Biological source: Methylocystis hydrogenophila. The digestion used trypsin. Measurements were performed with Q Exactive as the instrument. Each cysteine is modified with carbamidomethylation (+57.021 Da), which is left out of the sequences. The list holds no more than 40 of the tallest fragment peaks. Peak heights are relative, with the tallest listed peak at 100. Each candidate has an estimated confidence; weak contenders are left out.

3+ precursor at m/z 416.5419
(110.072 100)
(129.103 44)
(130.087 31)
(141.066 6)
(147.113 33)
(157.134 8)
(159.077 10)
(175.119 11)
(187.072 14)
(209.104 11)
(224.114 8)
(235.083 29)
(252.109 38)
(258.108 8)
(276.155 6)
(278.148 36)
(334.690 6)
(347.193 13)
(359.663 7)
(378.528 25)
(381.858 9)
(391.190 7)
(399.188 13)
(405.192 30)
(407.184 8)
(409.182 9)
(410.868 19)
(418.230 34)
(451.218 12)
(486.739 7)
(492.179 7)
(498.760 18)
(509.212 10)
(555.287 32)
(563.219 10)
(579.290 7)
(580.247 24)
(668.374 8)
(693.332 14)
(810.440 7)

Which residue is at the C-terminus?
Lysine (K)

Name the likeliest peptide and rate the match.
NHGEAAIHAAEK, 99%

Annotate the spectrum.
110.072 [imm. H]; 129.103 [y1-18]; 130.087 [y1-17]; 147.113 [y1]; 159.077 [internal GE-28]; 187.072 [internal GE]; 209.104 [internal HA]; 224.114 [a2]; 235.083 [b2-17]; 252.109 [b2]; 258.108 [internal GEA]; 276.155 [y2]; 278.148 [y5^2]; 334.690 [y6^2]; 347.193 [y3]; 378.528 [y11^3]; 407.184 [b8-17^2]; 409.182 [internal HAAE]; 410.868 [prec-17^3]; 418.230 [y4]; 451.218 [b9^2]; 486.739 [b10^2]; 492.179 [b5-17]; 498.760 [y10^2]; 509.212 [b5]; 555.287 [y5]; 563.219 [b6-17]; 580.247 [b6]; 668.374 [y6]; 693.332 [b7]; 810.440 [y8]